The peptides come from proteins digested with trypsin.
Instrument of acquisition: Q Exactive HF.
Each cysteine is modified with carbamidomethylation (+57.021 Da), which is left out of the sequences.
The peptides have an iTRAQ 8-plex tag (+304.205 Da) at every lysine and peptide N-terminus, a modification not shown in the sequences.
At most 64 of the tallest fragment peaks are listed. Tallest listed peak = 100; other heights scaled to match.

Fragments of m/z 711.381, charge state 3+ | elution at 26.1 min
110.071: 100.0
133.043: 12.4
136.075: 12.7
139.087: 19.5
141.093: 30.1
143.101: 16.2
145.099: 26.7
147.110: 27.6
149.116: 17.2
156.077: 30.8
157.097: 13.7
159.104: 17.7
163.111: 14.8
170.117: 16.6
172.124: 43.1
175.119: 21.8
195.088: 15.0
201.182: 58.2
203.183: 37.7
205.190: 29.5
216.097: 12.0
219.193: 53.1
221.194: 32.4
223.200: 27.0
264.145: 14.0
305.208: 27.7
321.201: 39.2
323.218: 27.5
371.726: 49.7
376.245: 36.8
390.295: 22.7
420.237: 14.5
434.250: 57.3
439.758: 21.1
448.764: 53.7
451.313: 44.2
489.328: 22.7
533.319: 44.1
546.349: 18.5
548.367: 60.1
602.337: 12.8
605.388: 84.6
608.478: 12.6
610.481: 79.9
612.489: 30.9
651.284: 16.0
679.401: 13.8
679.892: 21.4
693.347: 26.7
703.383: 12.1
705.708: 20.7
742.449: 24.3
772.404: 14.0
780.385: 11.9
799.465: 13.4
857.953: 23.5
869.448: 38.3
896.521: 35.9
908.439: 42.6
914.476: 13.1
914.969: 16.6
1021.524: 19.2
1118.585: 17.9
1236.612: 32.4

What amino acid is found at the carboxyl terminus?
Lysine (K).

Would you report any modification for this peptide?
No modifications to list.

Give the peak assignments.
451.313: y1 +K | 548.367: y2 +P | 605.388: y3 +G | 742.449: y4 +H | 371.726: y4²⁺ | 799.465: y5 +G | 896.521: y6 +P | 448.764: y6²⁺ | 434.250: b1 +E | 533.319: b2 +V | 693.347: b3 +C | 780.385: b4 +S | 908.439: b5 +Q | 1021.524: b6 +L | 1236.612: b8 +TN | 705.708: precursor-NH3³⁺ | 110.071: imm H | 133.043: imm C(cam) | 305.208: intact tag

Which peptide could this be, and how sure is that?
EVCSQLTNPGHGPK
How sure: 0.99
Lower-ranked matches: nothing close

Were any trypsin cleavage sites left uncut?
Missed sites: 0.

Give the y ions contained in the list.
y1, y2, y3, y4, y5 and y6.